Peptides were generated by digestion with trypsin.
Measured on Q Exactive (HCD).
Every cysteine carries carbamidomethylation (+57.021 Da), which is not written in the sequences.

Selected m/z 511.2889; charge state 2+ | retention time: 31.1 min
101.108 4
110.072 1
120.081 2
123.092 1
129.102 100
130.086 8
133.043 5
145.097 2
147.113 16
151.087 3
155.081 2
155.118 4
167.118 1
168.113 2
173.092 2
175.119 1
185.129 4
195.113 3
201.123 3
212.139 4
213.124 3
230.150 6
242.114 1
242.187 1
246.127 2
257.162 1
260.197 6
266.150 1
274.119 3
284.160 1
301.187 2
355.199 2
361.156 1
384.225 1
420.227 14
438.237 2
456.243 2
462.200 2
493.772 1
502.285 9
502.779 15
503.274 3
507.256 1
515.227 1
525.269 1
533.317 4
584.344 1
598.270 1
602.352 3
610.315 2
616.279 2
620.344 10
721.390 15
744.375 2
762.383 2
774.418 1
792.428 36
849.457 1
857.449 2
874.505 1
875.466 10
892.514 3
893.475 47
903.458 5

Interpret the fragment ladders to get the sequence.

For the precursor at m/z 511.2889 in charge state 2+, the neutral mass is 1020.563 Da.

y series | from C-terminus | start H2O + H+ (19.018):
y1 147.113: +128.095 = K
y2 260.197: +113.084 = L/I
y3 420.227: +160.030 = C(+57.02)
y4 533.317: +113.090 = L/I
y5 620.344: +87.027 = S
y6 721.390: +101.046 = T
y7 792.428: +71.038 = A
y8 893.475: +101.047 = T
From the end of the y ladder to the whole peptide (MH+): 128.10 = K

b ions read from the N-terminal end; the starting point is a proton (1.007):
b2 230.150: +229.143 = a gap consistent with K + T
b3 301.187: +71.037 = A
b? 602.352: +301.165 = a stretch of undetermined residues
b? 762.383: +160.031 = C(+57.02)
b? 875.466: +113.083 = L/I
Remainder from the last b ion to MH+ minus water: 128.09 = K

Matched to KTATSLCLK, 1020.564 Da calc. The masses do not tell L from I, so that choice is not read from the ladders.

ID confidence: confident, 99%
Fragment ions:
mz,ion
129.102,y1-H2O
893.475,y8
792.428,y7
147.113,y1
502.779,prec-NH3(2+)
721.390,y6
420.227,y3
875.466,b8
620.344,y5
502.285,prec-H2O(2+)
130.086,y1-NH3
230.150,b2
260.197,y2
133.043,imm. C(cam)
533.317,y4
212.139,b2-H2O
101.108,a1
602.352,b6
213.124,b2-NH3
201.123,SL internal
438.237,b8(2+)
762.383,b7
145.097,TA-CO internal
857.449,b8-H2O
173.092,TA internal
744.375,b7-H2O
301.187,b3
155.081,TA-H2O internal
462.200,TSLC internal
242.187,y2-H2O
384.225,b4-H2O
361.156,SLC internal
774.418,y7-H2O
284.160,b3-NH3
584.344,b6-H2O